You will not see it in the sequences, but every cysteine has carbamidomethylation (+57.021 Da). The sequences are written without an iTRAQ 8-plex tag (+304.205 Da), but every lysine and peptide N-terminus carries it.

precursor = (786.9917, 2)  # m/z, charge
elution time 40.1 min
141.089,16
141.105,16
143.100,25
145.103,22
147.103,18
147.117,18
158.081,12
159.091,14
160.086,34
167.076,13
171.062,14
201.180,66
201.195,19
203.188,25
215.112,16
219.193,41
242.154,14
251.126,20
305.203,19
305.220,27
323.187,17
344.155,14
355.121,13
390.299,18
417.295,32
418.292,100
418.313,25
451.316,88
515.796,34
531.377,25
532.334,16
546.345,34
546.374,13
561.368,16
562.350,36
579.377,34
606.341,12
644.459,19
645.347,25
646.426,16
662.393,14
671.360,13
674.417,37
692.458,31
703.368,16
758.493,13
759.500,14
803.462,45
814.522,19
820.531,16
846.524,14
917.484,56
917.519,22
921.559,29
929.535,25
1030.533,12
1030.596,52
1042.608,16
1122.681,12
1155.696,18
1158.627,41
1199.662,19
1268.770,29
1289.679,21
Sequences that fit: {"ILIDSIYK": "99%"}
Molecular formula: C60[13C]14H125N15[15N]2O19
Share of listed intensity explained: 22%
Bond coverage: 6 of 7
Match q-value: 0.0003
Species: Mus musculus
Precursor neutral mass: 1571.969 Da
Stretches of unproven order: I6-Y7
Assigned peaks:
141.089,16 <unknown>
141.105,16 <unknown>
143.100,25 <unknown>
145.103,22 <unknown>
147.103,18 <unknown>
147.117,18 <unknown>
158.081,12 <unknown>
159.091,14 <unknown>
160.086,34 <unknown>
167.076,13 <unknown>
171.062,14 <unknown>
201.180,66 <unknown>
201.195,19 <unknown>
203.188,25 <unknown>
215.112,16 <unknown>
219.193,41 <unknown>
242.154,14 <unknown>
251.126,20 <unknown>
305.203,19 <unknown>
305.220,27 <unknown>
323.187,17 <unknown>
344.155,14 <unknown>
355.121,13 <unknown>
390.299,18 <a1>
417.295,32 <unknown>
418.292,100 <b1>
418.313,25 <unknown>
451.316,88 <y1>
515.796,34 <unknown>
531.377,25 <b2>
532.334,16 <unknown>
546.345,34 <unknown>
546.374,13 <unknown>
561.368,16 <unknown>
562.350,36 <unknown>
579.377,34 <unknown>
606.341,12 <unknown>
644.459,19 <b3>
645.347,25 <unknown>
646.426,16 <unknown>
662.393,14 <unknown>
671.360,13 <unknown>
674.417,37 <unknown>
692.458,31 <unknown>
703.368,16 <unknown>
758.493,13 <unknown>
759.500,14 <b4>
803.462,45 <unknown>
814.522,19 <unknown>
820.531,16 <unknown>
846.524,14 <b5>
917.484,56 <unknown>
917.519,22 <unknown>
921.559,29 <unknown>
929.535,25 <y5>
1030.533,12 <unknown>
1030.596,52 <unknown>
1042.608,16 <y6>
1122.681,12 <b7>
1155.696,18 <y7>
1158.627,41 <unknown>
1199.662,19 <unknown>
1268.770,29 <unknown>
1289.679,21 <unknown>

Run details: Sampled organism(s): Mus musculus. Sample conditions: material: cultured fibroblast cells; time: 24 h treatment; medium: DMEM with 10% fetal bovine serum; mixed in run: normal NIH-3T3 and Ras-transformed NIH-3T3 cells treated with vehicle (DMSO), geldanamycin, PU-H71 or pochoxime A. Proteins were cut into peptides with trypsin. The data come from TripleTOF 5600.